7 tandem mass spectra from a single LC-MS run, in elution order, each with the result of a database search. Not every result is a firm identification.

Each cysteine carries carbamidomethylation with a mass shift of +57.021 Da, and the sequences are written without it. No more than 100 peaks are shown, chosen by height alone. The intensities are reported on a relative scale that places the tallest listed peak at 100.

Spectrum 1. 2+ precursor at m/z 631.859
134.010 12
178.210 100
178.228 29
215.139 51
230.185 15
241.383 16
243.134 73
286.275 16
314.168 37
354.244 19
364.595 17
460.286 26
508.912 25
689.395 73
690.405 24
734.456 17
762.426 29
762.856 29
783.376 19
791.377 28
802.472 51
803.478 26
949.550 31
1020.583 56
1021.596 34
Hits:
1. LEAFLTQK(+114.04)AK (confidence 0.85)
2. LEAFLTQKAK(+114.04) (confidence 0.15)
From protein: Dual specificity mitogen-activated protein kinase kinase 2 (MAP2K2, P36507)
Annotated peaks, assuming the first: 215.139 a2, 243.134 b2, 314.168 b3, 460.286 y3, 689.395 y5, 690.405 y5 iso1, 802.472 y6, 803.478 y6 iso1, 949.550 y7, 1020.583 y8

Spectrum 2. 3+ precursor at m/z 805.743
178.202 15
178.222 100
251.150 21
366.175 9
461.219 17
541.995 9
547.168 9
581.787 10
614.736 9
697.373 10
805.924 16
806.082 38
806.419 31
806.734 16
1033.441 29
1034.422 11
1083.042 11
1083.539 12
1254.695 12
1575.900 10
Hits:
1. LHDFVSK(+114.04)TVIKPESCVPCGK (confidence 0.80)
2. LHDFVSKTVIK(+114.04)PESCVPCGK (confidence 0.10)
From protein: Rac GTPase-activating protein 1 (RACGAP1, Q9H0H5)
Annotated peaks, assuming the first: 251.150 b2, 366.175 b3, 461.219 y4, 1033.441 y9, 1083.042 y18++, 1083.539 y18++ iso1, 1254.695 b10

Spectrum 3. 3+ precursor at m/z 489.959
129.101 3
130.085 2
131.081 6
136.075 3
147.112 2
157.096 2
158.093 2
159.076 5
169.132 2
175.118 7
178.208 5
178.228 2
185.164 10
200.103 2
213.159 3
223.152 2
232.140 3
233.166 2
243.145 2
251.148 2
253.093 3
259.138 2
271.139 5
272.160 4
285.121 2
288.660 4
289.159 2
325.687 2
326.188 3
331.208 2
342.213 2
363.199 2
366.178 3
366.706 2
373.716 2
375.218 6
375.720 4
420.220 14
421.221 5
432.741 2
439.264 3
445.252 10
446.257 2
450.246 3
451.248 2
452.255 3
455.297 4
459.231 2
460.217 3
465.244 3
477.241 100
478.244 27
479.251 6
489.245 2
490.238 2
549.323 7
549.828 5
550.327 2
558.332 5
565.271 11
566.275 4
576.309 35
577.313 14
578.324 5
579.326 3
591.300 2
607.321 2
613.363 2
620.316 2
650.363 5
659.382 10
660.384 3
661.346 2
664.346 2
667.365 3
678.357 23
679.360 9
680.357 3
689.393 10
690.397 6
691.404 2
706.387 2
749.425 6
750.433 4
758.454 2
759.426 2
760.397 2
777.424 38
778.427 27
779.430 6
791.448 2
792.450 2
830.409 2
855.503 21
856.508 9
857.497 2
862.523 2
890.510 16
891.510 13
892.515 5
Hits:
1. SALVK(+114.04)PVTINVGR (confidence 0.99)
From protein: Probable ATP-dependent RNA helicase DDX41 (DDX41, Q9UJV9)
Annotated peaks: 131.081 a2, 158.093 y1-NH3, 159.076 b2, 175.118 y1, 232.140 y2, 272.160 b3, 331.208 y3, 445.252 y4, 446.257 y4 iso1, 549.323 y9++, 549.828 y9++ iso1, 550.327 y9++ iso2, 558.332 y5, 613.363 b5, 659.382 y6, 660.384 y6 iso1, 758.454 y7, 855.503 y8, 856.508 y8 iso1

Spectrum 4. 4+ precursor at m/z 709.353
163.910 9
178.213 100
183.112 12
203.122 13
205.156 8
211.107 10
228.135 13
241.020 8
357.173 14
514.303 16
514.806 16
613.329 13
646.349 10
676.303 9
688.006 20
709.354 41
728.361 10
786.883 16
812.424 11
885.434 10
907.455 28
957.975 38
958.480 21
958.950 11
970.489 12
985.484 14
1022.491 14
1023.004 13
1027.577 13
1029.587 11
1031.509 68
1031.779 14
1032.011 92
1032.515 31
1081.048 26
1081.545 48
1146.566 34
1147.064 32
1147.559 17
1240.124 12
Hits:
1. LNESVMVFTK(+114.04)DQTEKEIDEIHSK (confidence 0.75)
2. LNESVMVFTKDQTEK(+114.04)EIDEIHSK (confidence 0.15)
From protein: E3 ubiquitin-protein ligase RAD18 (RAD18, Q9NS91)
Annotated peaks, assuming the first: 211.107 b2-NH3, 228.135 b2, 357.173 b3, 613.329 y5, 688.006 y16+++, 709.354 p++++, 728.361 y6, 907.455 y14++, 957.975 y15++, 958.480 y15++ iso1, 970.489 y8, 1022.491 y16-H2O++, 1031.509 y16++, 1032.011 y16++ iso1, 1032.515 y16++ iso2, 1081.048 y17++, 1081.545 y9-NH3, 1146.566 y18++, 1147.064 y18++ iso1, 1147.559 y18++ iso2

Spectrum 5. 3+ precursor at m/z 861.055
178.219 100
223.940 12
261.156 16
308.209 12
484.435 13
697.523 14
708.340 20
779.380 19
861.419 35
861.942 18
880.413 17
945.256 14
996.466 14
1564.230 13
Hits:
1. NK(+114.04)DTYFLSSEECITAGDFQNK (confidence 0.90)
From protein: Nuclear protein localization protein 4 homolog (NPLOC4, Q8TAT6)
Annotated peaks: 261.156 y2, 708.340 y6, 779.380 y7, 880.413 y8, 996.466 b7

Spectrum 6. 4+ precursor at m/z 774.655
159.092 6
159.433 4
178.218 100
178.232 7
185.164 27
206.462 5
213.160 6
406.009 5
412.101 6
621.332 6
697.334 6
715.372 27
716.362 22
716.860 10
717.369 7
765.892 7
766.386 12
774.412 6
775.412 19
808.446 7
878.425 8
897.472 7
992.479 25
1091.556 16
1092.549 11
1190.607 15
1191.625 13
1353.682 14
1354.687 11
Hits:
1. LVEGILHAPDAGWGNLVYVVNYPK(+114.04)DNK (confidence 0.90)
From protein: TAR DNA-binding protein 43 (TARDBP, Q13148)
Annotated peaks: 159.092 immonium W, 185.164 a2, 213.160 b2, 715.372 y5, 765.892 b15++, 878.425 y6, 992.479 y7, 1091.556 y8, 1190.607 y9, 1353.682 y10, 1354.687 y10 iso1

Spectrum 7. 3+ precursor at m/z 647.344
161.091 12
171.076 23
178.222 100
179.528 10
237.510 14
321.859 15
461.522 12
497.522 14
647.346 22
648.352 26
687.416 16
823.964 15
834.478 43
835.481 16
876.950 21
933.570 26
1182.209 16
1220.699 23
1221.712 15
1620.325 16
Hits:
1. STAMDTLSSLVFQLGK(+114.04)K (confidence 0.75)
2. STAMDTLSSLVFQLGKK(+114.04) (confidence 0.15)
From protein: Serine/threonine-protein kinase mTOR (MTOR, P42345)
Annotated peaks, assuming the first: 161.091 a2, 171.076 b2-H2O, 647.346 p+++, 687.416 y5, 834.478 y6, 835.481 y6 iso1, 933.570 y7, 1220.699 y10, 1221.712 y10 iso1

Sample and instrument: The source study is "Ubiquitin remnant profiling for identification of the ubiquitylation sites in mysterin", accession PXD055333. The sample was taken from Homo sapiens. Sample details: strain: HEK293T; material: cells; genotype: mysterin RING finger mutant (H4014N) overexpression; extract: K-ε-GG ubiquitin remnant peptide enrichment. Protein digestion was performed with trypsin. Run on Orbitrap Fusion Lumos, fragmented with HCD.